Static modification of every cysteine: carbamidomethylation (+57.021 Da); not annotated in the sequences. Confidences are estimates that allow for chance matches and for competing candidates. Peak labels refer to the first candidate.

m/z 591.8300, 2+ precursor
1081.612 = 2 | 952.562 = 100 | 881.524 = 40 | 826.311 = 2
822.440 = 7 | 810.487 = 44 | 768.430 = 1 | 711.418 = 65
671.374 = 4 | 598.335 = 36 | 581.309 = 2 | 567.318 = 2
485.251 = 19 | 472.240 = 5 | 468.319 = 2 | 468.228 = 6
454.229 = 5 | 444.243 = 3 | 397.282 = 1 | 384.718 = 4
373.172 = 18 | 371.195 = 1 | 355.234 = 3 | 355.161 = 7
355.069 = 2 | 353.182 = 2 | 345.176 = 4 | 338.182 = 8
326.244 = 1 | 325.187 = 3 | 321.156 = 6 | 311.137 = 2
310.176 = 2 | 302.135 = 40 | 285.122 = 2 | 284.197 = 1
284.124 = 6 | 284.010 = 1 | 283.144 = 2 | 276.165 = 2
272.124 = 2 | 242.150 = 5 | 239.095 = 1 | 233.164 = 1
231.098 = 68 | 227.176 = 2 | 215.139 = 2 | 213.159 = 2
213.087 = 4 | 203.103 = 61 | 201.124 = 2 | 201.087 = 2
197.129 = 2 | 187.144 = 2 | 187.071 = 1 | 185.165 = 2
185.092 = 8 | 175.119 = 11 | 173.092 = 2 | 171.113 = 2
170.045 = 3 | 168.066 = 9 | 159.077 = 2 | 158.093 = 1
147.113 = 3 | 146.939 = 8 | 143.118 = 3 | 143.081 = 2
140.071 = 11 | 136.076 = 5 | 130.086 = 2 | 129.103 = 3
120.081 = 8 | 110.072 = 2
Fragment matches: 175.119 = y1 | 338.182 = y2 | 485.251 = y3 | 598.335 = y4 | 711.418 = y5 | 810.487 = y6 | 881.524 = y7 | 952.562 = y8 | 1081.612 = y9 | 231.098 = b2 | 302.135 = b3 | 373.172 = b4 | 472.240 = b5 | 158.093 = y1-NH3 | 321.156 = y2-NH3 | 468.228 = y3-NH3 | 581.309 = y4-NH3 | 213.087 = b2-H2O | 284.124 = b3-H2O | 355.161 = b4-H2O | 454.229 = b5-H2O | 567.318 = b6-H2O | 203.103 = a2 | 345.176 = a4 | 444.243 = a5 | 143.081 = internal AA | 143.118 = internal AV-CO | 171.113 = internal AV | 173.092 = internal EA-CO | 185.165 = internal VL-CO | 201.087 = internal EA | 213.159 = internal VL | 227.176 = internal LL | 242.150 = internal AAV | 272.124 = internal EAA | 283.144 = internal FY-CO | 284.197 = internal AVL | 311.137 = internal FY | 326.244 = internal VLL | 355.234 = internal AAVL | 371.195 = internal EAAV | 397.282 = internal AVLL | 120.081 = imm. F | 136.076 = imm. Y
Best match: TEAAVLLFYR
P(correct): 0.99
Other possibilities: none in contention
Calculated monoisotopic mass: 1181.6445 Da; Precursor error: +0.8 ppm; Explained intensity: 86%; Precursor neutral mass: 1181.645 Da; Order not shown by the fragments: none

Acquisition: The origin of the sample is Homo sapiens. The experiment used HCD for fragmentation.